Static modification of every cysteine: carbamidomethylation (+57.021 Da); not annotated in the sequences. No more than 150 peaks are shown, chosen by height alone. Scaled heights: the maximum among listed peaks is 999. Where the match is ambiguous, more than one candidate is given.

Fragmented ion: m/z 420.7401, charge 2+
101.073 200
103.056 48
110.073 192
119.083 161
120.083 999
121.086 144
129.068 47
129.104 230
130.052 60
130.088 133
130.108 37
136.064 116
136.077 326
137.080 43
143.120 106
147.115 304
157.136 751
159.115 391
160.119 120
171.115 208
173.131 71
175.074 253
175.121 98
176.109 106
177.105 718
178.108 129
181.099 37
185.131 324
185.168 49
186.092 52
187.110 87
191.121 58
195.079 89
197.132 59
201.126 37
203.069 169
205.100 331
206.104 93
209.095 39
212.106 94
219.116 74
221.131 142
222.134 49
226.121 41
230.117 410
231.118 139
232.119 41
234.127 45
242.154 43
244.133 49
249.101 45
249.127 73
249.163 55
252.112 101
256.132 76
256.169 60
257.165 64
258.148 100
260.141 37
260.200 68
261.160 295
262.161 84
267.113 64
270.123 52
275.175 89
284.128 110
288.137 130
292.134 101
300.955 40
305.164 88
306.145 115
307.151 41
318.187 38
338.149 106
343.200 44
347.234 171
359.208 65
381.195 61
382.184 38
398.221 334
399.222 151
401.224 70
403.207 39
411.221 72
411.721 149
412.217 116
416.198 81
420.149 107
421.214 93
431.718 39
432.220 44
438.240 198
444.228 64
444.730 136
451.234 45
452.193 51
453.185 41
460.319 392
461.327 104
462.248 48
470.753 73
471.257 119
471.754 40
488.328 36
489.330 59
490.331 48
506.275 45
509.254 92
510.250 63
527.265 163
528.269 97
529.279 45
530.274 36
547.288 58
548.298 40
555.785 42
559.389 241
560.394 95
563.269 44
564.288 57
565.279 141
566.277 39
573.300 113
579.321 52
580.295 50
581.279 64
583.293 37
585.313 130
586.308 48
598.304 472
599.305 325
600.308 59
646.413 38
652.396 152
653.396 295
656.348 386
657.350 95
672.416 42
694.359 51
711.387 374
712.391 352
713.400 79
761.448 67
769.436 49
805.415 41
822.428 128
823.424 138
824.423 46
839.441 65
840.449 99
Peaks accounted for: 147.115 [y1 +K], 275.175 [y2 +Q], 438.240 [y3 +Y], 585.313 [y4 +F], 656.348 [y5 +A], 769.436 [y6 +L], 185.131 [b2 +AL], 256.169 [b3 +A], 694.359 [b6 +FYQ], 129.104 [y1-H2O], 130.088 [y1-NH3], 257.165 [y2-H2O], 258.148 [y2-NH3], 157.136 [a2], 382.184 [AFY internal], 101.073 [immonium Q], 120.083 [immonium F], 136.077 [immonium Y], 121.086 [immonium F 13C], 130.108 [y1-H2O 13C], 137.080 [immonium Y 13C], 657.350 [y5 13C]
Interpretation: ALAFYQK
Est. probability: 0.99
Modified residues: none; Chemical formula: C41H61N9O10; Bond coverage: 6 of 6; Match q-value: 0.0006; Order not fixed by the main ion series: none

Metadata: Experimental condition: material: bacterial cells; medium: meat simulation medium; time: exponential growth phase. Peptides were generated by digestion with trypsin. MS/MS on Q Exactive HF-X, fragmentation by HCD.